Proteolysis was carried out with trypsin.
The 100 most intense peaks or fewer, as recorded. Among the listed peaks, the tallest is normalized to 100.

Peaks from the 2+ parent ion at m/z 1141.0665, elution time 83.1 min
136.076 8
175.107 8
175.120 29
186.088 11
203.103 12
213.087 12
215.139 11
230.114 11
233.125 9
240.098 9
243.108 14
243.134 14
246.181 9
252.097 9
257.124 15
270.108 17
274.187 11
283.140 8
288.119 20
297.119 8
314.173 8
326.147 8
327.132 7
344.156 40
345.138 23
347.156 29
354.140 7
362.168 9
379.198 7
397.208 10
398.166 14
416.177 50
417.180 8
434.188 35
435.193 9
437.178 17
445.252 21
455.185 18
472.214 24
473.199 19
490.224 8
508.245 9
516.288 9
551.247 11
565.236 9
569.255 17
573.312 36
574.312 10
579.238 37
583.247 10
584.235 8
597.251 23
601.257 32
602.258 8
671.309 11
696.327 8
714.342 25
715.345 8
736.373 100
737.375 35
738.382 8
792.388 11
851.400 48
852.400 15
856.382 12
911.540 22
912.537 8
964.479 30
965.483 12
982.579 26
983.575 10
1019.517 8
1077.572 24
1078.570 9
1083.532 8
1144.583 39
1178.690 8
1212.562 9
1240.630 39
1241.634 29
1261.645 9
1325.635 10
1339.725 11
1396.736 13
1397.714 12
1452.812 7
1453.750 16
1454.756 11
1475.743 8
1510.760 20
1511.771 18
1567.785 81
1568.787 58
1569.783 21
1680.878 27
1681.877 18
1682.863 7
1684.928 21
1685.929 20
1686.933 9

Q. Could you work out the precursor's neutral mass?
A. Computed: 2280.118 Da. Method: (m/z − 1.00728) × 2.

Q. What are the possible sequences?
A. [Acetyl]-STGGQQLGGGGVYLLDYGAGNVR [99%]

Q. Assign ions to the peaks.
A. 736.373 -> y7 | 1567.785 -> y16 | 1568.787 -> y16 iso1 | 851.400 -> y8 | 344.156 -> int TGGQ | 1240.630 -> y11 | 573.312 -> y6 | 737.375 -> y7 iso1 | 601.257 -> b6 | 964.479 -> y9 | 1241.634 -> y11 iso1 | 175.120 -> y1 | 1680.878 -> y17 | 714.342 -> b7 | 1077.572 -> y10 | 345.138 -> b4 | 445.252 -> y4 | 1569.783 -> y16 iso2 | 288.119 -> b3 | 1510.760 -> y15 | 473.199 -> b5 | 1681.877 -> y17 iso1 | 455.185 -> b5-H2O | 1511.771 -> y15 iso1 | 270.108 -> b3-H2O | 1453.750 -> y14 | 852.400 -> y8 iso1 | 257.124 -> int QQ | 243.108 -> int GGQ | 1396.736 -> y13 | 965.483 -> y9 iso1 | 203.103 -> a2 | 213.087 -> b2-H2O | 1454.756 -> y14 iso1 | 274.187 -> y2 | 186.088 -> int GQ | 574.312 -> y6 iso1 | 583.247 -> b6-H2O | 516.288 -> y5 | 1078.570 -> y10 iso1 | 696.327 -> b7-H2O | 738.382 -> y7 iso2 | 136.076 -> imm. Y | 584.235 -> b6-NH3 | 715.345 -> b7 iso1 | 602.258 -> b6 iso1 | 327.132 -> b4-H2O

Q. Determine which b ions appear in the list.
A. b3, b4, b5, b6 and b7.

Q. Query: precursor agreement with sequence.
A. From the calculated m/z, 1141.0640, an error of +2.2 ppm follows.

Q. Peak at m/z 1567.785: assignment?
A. The peak at m/z 1567.785 is the ion y16, which here means the last 16 residues (GGGGVYLLDYGAGNVR), charge 1+.

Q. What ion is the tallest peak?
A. Ion y7 is the peak at m/z 736.373: the last 7 residues (YGAGNVR), charge 1+.